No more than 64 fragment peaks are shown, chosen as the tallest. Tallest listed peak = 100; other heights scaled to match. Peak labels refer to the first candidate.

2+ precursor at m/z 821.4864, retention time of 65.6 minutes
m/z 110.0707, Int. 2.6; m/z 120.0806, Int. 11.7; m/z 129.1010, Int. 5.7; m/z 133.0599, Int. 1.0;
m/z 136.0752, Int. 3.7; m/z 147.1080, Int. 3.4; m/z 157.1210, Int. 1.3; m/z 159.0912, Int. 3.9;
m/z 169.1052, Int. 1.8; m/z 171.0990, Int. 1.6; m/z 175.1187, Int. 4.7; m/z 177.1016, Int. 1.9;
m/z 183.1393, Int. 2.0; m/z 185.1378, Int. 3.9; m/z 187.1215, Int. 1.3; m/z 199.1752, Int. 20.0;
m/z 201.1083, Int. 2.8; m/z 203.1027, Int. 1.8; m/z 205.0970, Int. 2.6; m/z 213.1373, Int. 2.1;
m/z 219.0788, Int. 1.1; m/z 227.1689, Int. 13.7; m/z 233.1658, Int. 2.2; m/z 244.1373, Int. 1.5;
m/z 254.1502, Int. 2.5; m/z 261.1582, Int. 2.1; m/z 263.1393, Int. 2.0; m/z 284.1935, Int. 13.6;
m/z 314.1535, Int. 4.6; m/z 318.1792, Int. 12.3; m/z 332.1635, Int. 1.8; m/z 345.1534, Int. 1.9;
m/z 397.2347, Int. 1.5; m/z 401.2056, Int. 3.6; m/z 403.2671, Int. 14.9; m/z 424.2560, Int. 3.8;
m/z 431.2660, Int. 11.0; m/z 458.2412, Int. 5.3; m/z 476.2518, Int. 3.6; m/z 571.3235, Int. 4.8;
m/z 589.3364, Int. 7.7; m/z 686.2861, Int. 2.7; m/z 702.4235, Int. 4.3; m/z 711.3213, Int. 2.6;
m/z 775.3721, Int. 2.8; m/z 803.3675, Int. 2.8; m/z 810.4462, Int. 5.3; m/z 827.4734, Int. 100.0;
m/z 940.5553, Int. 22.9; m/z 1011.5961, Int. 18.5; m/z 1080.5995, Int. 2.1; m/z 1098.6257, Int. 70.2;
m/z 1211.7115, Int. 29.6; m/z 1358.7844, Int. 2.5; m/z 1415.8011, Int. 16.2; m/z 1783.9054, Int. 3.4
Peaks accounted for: [(120.0806, "imm(F)"), (175.1187, "y1"), (177.1016, "internal GF-CO"), (205.0970, "internal GF"), (233.1658, "internal FI-CO"), (261.1582, "internal FI"), (284.1935, "b3"), (318.1792, "internal IGF"), (431.2660, "b4"), (702.4235, "b7"), (810.4462, "y7-NH3"), (827.4734, "y7"), (940.5553, "y8"), (1011.5961, "y9"), (1098.6257, "y10"), (1211.7115, "y11"), (1358.7844, "y12"), (1415.8011, "y13")]
Top candidate: LIGFISAIPTNLQVR [firm, 99%]
Formula: C76H128N20O20; Monoisotopic mass: 1640.9614 Da; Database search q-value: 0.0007; Precursor neutral mass: 1640.958 Da; Order taken from the database: P9-V14

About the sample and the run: The digestion used trypsin.